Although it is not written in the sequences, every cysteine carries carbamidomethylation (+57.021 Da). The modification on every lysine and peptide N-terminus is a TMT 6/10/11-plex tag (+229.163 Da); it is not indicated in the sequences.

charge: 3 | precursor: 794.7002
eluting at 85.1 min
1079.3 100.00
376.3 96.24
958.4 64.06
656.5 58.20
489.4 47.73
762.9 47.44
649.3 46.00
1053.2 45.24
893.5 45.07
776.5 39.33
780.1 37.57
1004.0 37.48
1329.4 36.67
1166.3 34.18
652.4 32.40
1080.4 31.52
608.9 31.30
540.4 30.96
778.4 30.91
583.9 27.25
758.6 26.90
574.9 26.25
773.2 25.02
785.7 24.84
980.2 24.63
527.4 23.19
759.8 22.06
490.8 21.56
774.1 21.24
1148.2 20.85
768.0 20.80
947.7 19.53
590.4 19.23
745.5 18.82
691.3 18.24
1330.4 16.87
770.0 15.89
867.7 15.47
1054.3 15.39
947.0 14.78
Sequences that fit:
1. TCVTCEVSYCDECLK [0.99]
Mods: only the fixed ones; Formula: C92[13C]8H162N22[15N]2O34S4; Calculated monoisotopic mass: 2381.0777 Da; Precursor mass error: +0.4 ppm; Bonds covered: 11 of 14; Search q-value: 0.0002; Protein: E3 ubiquitin-protein ligase Midline-1 (MID1, O15344); Protein positions: 133-147; Order taken from the database: T1-V3, C5-E6
Ion assignments: y1 (376.3), y2 (489.4), y3 (649.3), y4 (778.4), y5 (893.5), y6 (1053.2), y6^2 (527.4), y7^2 (608.9), y8^2 (652.4), b3 (590.4), b4 (691.3), b6 (980.2), b7 (1079.3), b7^2 (540.4), b8 (1166.3), b8^2 (583.9), b9 (1329.4), b10^2 (745.5), b12^2 (867.7), b13^2 (947.7), b14^2 (1004.0), b8-H2O^2 (574.9), b9-H2O^2 (656.5), b6^2 or b2 (490.8), y6 M+1 (1054.3), b7 M+1 (1080.4), b9 M+1 (1330.4)

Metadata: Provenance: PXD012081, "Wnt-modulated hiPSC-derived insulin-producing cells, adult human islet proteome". Sample organism: Homo sapiens. Recorded for this sample: run type: fraction series; material: hiPSC-derived pancreatic endocrine cells and adult pancreatic islets (mixed in TMT pool); extract: basic pH reversed-phase peptide fraction. Digestion protease: trypsin. MS instrument: Orbitrap Fusion | fragmentation: CID. Expect fragment mass errors of up to 0.5 m/z.